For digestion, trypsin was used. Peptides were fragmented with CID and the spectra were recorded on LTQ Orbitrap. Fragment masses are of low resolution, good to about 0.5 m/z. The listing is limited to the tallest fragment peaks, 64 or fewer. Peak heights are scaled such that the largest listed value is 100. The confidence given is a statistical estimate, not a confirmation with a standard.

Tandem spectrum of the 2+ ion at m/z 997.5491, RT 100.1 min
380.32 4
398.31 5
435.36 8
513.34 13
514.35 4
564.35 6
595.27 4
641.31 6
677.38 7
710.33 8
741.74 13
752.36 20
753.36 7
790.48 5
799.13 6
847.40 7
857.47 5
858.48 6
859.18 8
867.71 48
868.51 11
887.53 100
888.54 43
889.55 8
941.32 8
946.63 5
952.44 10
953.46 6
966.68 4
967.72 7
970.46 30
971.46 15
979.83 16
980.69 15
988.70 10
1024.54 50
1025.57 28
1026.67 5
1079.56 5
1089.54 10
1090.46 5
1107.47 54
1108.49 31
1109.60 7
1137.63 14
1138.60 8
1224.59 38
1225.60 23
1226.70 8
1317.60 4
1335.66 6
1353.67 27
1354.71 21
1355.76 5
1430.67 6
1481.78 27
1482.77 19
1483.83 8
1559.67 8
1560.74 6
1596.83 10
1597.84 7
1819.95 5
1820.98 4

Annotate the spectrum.
380.32: b3-H2O+; 398.31: b3+; 435.36: y3+; 513.34: b4+; 514.35: b4+ iso1; 564.35: y4+; 641.31: b5+; 677.38: y5+; 741.74: y12++; 752.36: b6-H2O+; 790.48: y6+; 799.13: y13++; 857.47: b7+; 858.48: y14-H2O++; 867.71: y14++; 887.53: y7+; 888.54: y7+ iso1; 952.44: b8-H2O+; 970.46: b8+; 971.46: b8+ iso1; 988.70: p-H2O++; 1024.54: y8+; 1025.57: y8+ iso1; 1079.56: a9+; 1089.54: b9-H2O+; 1107.47: b9+; 1108.49: b9+ iso1; 1137.63: y9+; 1138.60: y9+ iso1; 1224.59: y10+; 1225.60: y10+ iso1; 1317.60: b11+; 1335.66: y11-H2O+; 1353.67: y11+; 1354.71: y11+ iso1; 1430.67: b12+; 1481.78: y12+; 1482.77: y12+ iso1; 1559.67: b13+; 1560.74: b13+ iso1; 1596.83: y13+; 1597.84: y13+ iso1; 1819.95: b15+; 1820.98: b15+ iso1

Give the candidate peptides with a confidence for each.
LFHDKESLHPLLEFLR, 99%

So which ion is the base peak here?
The signal at m/z 887.53 corresponds to y7+, namely the last 7 residues (PLLEFLR), charge 1+.

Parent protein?
Sucrose synthase (Sus1, Q9T0M9, Pisum sativum), residues 168 to 183 (shared; other genes: 2).

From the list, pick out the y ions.
y3, y4, y5, y6, y7, y8, y9, y10, y11, y12, y13 and y14.

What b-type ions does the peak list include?
b3, b4, b5, b7, b8, b9, b11, b12, b13 and b15.